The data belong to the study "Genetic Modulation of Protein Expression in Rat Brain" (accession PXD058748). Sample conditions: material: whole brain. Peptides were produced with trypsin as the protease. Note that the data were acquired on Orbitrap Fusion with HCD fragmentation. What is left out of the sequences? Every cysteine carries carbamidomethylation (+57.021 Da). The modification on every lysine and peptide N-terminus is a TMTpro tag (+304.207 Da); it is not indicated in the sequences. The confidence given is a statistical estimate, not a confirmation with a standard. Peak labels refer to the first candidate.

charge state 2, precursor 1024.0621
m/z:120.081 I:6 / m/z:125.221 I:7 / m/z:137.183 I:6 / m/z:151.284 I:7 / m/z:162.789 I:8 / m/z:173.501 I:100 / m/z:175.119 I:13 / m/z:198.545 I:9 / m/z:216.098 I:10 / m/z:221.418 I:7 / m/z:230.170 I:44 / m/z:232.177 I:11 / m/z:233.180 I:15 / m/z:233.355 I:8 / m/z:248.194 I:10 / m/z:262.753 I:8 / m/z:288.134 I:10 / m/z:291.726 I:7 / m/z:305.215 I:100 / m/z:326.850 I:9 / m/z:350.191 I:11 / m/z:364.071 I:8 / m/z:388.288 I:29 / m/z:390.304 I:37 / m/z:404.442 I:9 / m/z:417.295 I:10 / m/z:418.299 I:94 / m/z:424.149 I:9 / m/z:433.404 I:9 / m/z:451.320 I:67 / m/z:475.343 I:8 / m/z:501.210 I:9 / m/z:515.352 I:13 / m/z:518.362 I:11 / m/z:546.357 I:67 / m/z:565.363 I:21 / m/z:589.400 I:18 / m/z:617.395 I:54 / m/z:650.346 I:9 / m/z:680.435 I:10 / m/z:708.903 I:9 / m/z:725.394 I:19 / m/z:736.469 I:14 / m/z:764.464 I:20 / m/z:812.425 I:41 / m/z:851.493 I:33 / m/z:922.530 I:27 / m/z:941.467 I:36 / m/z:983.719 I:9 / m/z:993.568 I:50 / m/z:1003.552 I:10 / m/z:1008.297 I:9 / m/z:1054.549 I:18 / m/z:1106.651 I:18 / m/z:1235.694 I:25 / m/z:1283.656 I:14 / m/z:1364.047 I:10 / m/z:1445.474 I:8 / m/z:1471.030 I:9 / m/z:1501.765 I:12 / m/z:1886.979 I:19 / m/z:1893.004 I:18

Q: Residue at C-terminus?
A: That is lysine (K).

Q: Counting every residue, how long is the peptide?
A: A total of 13 residues.

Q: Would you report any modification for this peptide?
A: No.

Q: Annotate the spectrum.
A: 451.32 is y(1)+ | 565.36 is y(2)+ | 725.39 is y(3)+ | 812.43 is y(4)+ | 941.47 is y(5)+ | 1054.55 is y(6)+ | 1283.66 is y(9)+ | 1501.77 is y(11)+ | 418.30 is b(1)+ | 546.36 is b(2)+ | 617.40 is b(3)+ | 764.46 is b(4)+ | 851.49 is b(5)+ | 922.53 is b(6)+ | 993.57 is b(7)+ | 1106.65 is b(8)+ | 1235.69 is b(9)+ | 390.30 is a(1)+ | 518.36 is a(2)+ | 589.40 is a(3)+ | 736.47 is a(4)+ | 120.08 is imm(F) | 305.22 is tag ion

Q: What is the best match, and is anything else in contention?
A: LQAFSAAIESCNK - near certain, 99%

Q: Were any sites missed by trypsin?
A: No, none.

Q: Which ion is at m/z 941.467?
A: That's y(5)+ at m/z 941.467, in other words the last 5 residues (ESCNK), charge 1+.

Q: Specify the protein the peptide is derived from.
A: Peptidyl-prolyl cis-trans isomerase FKBP4 (Fkbp4, Q9QVC8), residues 332 to 344.